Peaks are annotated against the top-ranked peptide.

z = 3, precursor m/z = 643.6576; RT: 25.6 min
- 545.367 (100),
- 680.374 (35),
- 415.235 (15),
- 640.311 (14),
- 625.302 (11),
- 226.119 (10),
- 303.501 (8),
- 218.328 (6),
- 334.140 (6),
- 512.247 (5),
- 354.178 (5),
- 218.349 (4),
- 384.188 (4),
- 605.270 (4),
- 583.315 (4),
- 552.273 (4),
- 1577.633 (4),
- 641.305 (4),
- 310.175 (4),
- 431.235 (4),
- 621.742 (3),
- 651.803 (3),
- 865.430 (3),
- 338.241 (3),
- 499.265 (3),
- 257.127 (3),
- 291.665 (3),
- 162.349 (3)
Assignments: 415.24 = y4, 583.32 = y6, 680.37 = y7, 226.12 = b2, 384.19 = b4, 512.25 = b5, 640.31 = b6, 865.43 = b8, 354.18 = int(QQP)
Suggested sequence: PQSAQQPQQQQPPAPGNK (90%)
Matched intensity: 35% | Bonds covered: 8 of 17 | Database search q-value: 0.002 | Protein match: Fragile X messenger ribonucleoprotein 1 homolog (Fmr1, Q9NFU0) | Protein positions: 573-590 | Precursor neutral mass: 1927.951 Da | Order not fixed by the main ion series: P1-Q2, S3-A4, P7-Q8, P13-A14, P15-K18

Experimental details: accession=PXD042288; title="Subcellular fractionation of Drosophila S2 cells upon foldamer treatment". Origin (species): Drosophila melanogaster. Proteolysis was carried out with trypsin. Fragmentation by HCD; spectra measured on Q Exactive HF.